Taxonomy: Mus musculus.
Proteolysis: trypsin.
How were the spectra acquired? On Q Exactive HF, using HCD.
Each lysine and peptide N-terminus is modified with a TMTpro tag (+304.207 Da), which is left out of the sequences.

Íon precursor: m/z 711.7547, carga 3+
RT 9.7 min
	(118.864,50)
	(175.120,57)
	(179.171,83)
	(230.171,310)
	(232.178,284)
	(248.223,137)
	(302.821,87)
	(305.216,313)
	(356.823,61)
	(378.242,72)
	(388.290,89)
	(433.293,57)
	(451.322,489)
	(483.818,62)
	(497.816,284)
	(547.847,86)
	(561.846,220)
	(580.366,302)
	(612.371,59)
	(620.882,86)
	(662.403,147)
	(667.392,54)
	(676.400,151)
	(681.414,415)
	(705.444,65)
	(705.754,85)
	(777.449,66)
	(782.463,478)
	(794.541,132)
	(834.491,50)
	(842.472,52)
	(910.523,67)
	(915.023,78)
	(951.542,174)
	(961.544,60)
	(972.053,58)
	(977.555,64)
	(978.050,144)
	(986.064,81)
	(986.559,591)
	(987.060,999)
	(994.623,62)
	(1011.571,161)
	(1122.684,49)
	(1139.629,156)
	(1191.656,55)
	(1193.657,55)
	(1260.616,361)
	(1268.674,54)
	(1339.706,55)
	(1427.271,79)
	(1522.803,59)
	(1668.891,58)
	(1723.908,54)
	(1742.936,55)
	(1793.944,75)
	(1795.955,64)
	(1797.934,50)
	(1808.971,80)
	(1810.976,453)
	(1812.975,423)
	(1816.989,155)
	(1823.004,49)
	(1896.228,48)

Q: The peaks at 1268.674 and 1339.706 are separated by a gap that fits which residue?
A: The gap is 71.032, which matches alanine (A), residue mass 71.037.

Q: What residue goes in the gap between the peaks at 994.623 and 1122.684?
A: Taking the difference yields 128.061, in agreement with glutamine (Q), residue mass 128.059.

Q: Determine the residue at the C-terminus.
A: That is lysine (K).

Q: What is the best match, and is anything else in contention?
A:
* GKAEQTQTTEK, confident, 99%

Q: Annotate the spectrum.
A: 305.22 [intact tag] | 433.29 [b3^2] | 451.32 [y1] | 497.82 [b4^2] | 561.85 [b5^2] | 580.37 [y2] | 612.37 [b6^2] | 667.39 [b7-18^2] | 676.40 [b7^2] | 681.41 [y3] | 705.75 [parent-18^3] | 777.45 [b9^2] | 782.46 [y4] | 794.54 [b2] | 910.52 [y5] | 994.62 [b4] | 1011.57 [y6] | 1122.68 [b5] | 1139.63 [y7] | 1268.67 [y8] | 1339.71 [y9]

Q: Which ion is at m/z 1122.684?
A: Ion: b5. m/z: 1122.684. Corresponds to the first 5 residues (GKAEQ), charge 1+.

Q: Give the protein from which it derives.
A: Laminin subunit alpha-4 (Lama4, P97927), residues 1336 to 1346.